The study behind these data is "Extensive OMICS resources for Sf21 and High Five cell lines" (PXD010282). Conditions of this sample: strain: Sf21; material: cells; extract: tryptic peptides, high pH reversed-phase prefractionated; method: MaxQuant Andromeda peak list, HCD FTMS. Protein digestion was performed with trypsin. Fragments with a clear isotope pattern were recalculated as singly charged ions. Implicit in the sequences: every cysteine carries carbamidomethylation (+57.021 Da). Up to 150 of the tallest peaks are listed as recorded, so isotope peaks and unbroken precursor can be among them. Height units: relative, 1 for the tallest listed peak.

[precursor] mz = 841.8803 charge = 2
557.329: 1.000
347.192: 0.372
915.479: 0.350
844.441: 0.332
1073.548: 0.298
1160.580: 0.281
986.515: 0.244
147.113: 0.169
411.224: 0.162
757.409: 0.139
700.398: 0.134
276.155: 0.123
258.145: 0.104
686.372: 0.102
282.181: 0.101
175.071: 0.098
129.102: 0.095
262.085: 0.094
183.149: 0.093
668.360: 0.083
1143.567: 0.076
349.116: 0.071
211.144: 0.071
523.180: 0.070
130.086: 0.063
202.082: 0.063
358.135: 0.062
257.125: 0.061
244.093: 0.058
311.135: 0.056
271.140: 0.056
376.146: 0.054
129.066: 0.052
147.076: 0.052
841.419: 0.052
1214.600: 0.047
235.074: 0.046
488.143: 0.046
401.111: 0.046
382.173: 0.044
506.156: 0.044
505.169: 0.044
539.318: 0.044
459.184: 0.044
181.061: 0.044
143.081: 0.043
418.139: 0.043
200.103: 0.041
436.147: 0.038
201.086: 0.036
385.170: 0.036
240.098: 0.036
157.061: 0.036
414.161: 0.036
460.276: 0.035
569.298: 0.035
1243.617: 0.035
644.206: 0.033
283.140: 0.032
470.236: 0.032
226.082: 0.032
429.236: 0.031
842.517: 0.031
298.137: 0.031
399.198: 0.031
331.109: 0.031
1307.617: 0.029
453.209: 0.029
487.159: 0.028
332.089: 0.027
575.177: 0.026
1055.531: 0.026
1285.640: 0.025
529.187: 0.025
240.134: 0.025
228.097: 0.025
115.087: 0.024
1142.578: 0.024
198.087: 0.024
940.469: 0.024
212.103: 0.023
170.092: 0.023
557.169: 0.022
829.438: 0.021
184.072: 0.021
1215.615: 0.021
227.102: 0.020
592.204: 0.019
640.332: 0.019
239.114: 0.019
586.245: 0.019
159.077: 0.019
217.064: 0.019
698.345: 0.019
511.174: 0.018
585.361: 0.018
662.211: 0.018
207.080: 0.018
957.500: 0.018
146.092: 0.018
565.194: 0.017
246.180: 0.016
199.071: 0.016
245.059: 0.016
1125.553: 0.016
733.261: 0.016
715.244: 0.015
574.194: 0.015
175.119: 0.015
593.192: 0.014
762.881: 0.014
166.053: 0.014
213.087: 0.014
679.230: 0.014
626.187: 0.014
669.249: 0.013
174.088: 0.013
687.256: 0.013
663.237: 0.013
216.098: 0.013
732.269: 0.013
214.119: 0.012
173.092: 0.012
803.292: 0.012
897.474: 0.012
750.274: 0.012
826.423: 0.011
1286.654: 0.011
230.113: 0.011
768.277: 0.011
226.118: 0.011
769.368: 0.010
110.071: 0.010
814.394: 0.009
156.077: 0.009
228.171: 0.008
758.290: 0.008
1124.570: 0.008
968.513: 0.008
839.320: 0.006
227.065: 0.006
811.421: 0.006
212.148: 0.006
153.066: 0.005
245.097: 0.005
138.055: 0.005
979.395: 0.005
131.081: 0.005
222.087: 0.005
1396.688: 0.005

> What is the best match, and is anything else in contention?
SSSNM(+15.99)SSAASAEPIAEK - very high, 99%

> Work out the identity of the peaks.
557.329 [y5], 347.192 [y3], 915.479 [y9], 844.441 [y8], 1073.548 [y11], 1160.580 [y12], 986.515 [y10], 147.113 [y1], 411.224 [AEPI internal], 757.409 [y7], 276.155 [y2], 258.145 [y2-18], 686.372 [y6], 282.181 [PIA internal], 175.071 [b2], 129.102 [y1-18], 262.085 [NM(+15.99) internal], 183.149 [PI-28 internal], 668.360 [y6-18], 349.116 [SNM(+15.99) internal], 211.144 [PI internal], 523.180 [b5], 130.086 [y1-17], 202.082 [SN internal], 358.135 [b4-18], 244.093 [b3-18], 376.146 [b4], 147.076 [a2], 235.074 [M(+15.99)S internal], 506.156 [b5-17], 505.169 [b5-18], 539.318 [y5-18], 459.184 [b5-64], 143.081 [AA internal], 436.147 [SSNM(+15.99) internal], 201.086 [AE internal], 385.170 [SAEP internal], 157.061 [b2-18], 460.276 [y4], 1243.617 [y13-64], 298.137 [AEP internal], 331.109 [SNM(+15.99)-18 internal], 1307.617 [y13], 1055.531 [y11-18], 115.087 [AA-28 internal], 1142.578 [y12-18], 212.103 [SAA-18 internal], 184.072 [SN-18 internal], 227.102 [EP internal], 592.204 [b6-18], 159.077 [SA internal], 217.064 [M(+15.99)S-18 internal], 207.080 [M(+15.99)S-28 internal], 593.192 [b6-17], 679.230 [b7-18], 174.088 [SN-28 internal], 173.092 [AE-28 internal], 897.474 [y9-18], 750.274 [b8-18], 826.423 [y8-18], 230.113 [SAA internal], 768.277 [b8], 968.513 [y10-18], 839.320 [b9], 212.148 [PI internal 13C], 245.097 [b3-18 13C], 131.081 [SA-28 internal]